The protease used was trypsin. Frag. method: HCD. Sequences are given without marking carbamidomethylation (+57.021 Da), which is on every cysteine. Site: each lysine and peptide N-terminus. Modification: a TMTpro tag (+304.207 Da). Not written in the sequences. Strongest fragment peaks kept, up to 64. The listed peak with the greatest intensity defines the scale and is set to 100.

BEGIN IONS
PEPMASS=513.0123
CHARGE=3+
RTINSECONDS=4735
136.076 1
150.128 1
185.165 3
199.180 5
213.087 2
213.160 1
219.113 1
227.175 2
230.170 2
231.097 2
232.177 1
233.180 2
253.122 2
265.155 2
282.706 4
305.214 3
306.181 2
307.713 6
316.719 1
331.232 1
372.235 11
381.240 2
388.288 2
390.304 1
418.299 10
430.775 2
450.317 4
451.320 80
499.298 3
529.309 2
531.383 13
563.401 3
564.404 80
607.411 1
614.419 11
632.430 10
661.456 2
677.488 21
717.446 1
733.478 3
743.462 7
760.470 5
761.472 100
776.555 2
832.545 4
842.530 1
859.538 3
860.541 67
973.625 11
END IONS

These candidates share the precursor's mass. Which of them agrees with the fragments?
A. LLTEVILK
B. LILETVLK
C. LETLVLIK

Select A (LLTEVILK). Matches (b and y ions) = 11 for A, 6 for B and 9 for C.

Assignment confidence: very high
Identified fragments: b4 761.472, y2 564.404, y1 451.320, b5 860.541, y3 677.488, b2 531.383, b6 973.625, b3-H2O 614.419, b3 632.430, b1 418.299, b4-H2O 743.462, internal IL-CO 199.180, a5 832.545, y2^2 282.706, a4 733.478, internal VI-CO 185.165, whole tag 305.214, y4 776.555, internal TE-H2O 213.087, internal TE 231.097, internal IL 227.175, internal VI 213.160, b5-H2O 842.530, a1 390.304